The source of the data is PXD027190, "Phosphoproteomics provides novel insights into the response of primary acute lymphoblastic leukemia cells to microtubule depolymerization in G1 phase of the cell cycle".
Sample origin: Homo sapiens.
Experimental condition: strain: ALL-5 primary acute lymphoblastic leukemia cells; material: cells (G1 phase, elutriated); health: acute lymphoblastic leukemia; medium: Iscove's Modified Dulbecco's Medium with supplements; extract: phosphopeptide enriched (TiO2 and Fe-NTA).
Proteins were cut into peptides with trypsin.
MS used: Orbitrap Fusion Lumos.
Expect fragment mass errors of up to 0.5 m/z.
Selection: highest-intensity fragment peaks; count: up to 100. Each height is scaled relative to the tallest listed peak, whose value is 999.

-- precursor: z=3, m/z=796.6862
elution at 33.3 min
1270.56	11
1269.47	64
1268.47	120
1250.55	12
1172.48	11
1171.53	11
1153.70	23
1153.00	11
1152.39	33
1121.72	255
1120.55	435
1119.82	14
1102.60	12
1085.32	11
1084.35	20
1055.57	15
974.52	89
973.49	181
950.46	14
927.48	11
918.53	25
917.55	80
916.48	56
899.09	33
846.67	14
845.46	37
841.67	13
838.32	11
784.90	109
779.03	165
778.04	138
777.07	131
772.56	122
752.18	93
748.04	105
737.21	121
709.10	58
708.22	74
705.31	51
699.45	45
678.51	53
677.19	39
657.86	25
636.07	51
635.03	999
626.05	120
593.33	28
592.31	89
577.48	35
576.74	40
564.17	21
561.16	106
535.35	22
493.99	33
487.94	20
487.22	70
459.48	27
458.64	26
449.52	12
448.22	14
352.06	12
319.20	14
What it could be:
1) (tmt)-VEEEEAGFPSS(ph)PDLGSEGSR (probable)
2) (tmt)-VEEEEAGFPS(ph)SPDLGSEGSR (unlikely)
Modifications: a TMT 6/10/11-plex tag on the N-terminus and phosphorylation on S11
Chemical formula: C94[13C]4H152N24[15N]O42P
Mass error: -0.0 ppm
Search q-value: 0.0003
Neutral mass: 2387.037 Da
Marked peaks, taking the likeliest candidate: 319.20: y3, 459.48: y9^2, 493.99: y10-H3PO4^2, 535.35: y5, 592.31: y6, 593.33: y6 iso1, 635.03: y12^2, 705.31: y7, 708.22: y13^2, 737.21: y14^2, 772.56: y15^2, 784.90: b12^2, 845.46: b5, 899.09: b14^2, 916.48: b6, 917.55: y9, 973.49: b7, 974.52: b7 iso1, 1120.55: b8, 1121.72: b8 iso1, 1171.53: y11, 1268.47: y12, 1269.47: y12 iso1